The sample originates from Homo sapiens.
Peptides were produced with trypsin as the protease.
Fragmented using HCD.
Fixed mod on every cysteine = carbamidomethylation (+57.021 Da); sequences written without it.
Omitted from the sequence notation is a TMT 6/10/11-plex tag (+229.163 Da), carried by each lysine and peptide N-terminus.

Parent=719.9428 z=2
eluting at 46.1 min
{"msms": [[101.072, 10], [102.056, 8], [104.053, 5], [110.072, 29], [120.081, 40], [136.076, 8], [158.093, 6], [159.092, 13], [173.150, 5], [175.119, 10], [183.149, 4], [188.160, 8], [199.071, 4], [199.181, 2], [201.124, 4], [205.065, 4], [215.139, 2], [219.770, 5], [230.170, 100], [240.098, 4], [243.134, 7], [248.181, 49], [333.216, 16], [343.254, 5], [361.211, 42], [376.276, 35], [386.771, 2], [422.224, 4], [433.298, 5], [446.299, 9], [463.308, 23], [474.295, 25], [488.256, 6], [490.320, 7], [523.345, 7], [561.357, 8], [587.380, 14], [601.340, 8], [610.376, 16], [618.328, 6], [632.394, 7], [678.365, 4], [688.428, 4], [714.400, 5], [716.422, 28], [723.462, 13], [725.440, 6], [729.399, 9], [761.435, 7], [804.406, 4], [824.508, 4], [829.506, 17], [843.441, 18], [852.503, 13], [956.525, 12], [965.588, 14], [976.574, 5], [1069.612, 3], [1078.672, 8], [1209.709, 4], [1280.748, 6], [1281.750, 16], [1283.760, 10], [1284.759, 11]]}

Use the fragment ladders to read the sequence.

The precursor ion (m/z 719.9428, charge 2+) has a neutral mass of 1437.871 Da.

y ladder as read from the C-terminus, with water plus a proton (19.018) as the base:
y1 376.276: +357.258 = K(+229.16)
y2 463.308: +87.032 = S
y3 610.376: +147.068 = F
y4 723.462: +113.086 = L/I
y5 852.503: +129.041 = E
y6 965.588: +113.085 = L/I
y7 1078.672: +113.084 = L/I
Last y ion to MH+: 360.21 = M with the terminal +229.16

The b-ion series, read from the N-terminus, with a start of 1.007 (one proton):
b1 361.211: +360.204 = M with the terminal +229.16
b2 474.295: +113.084 = L/I
b3 587.380: +113.085 = L/I
b4 716.422: +129.042 = E
b5 829.506: +113.084 = L/I
b6 976.574: +147.068 = F
From the last b ion to the whole peptide (MH+, less water): 444.29 = possibly K(+229.16) + S (order not shown)

The peptide in the match is MILELFSK, at 1437.867 Da by calculation. The steps do not tell L from I, so the letters chosen there are not shown by the ladders.

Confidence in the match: very high
Fragment matches:
imm E: 102.056
imm M: 104.053
imm F: 120.081
int(LE-CO): 215.139
cleaved tag: 230.170
int(LE): 243.134
a1: 333.216
b1: 361.211
y1: 376.276
a2: 446.299
y2: 463.308
b2: 474.295
b3: 587.380
y3: 610.376
a4: 688.428
b4: 716.422
y4: 723.462
b5: 829.506
y5: 852.503
y6: 965.588
b6: 976.574
y7: 1078.672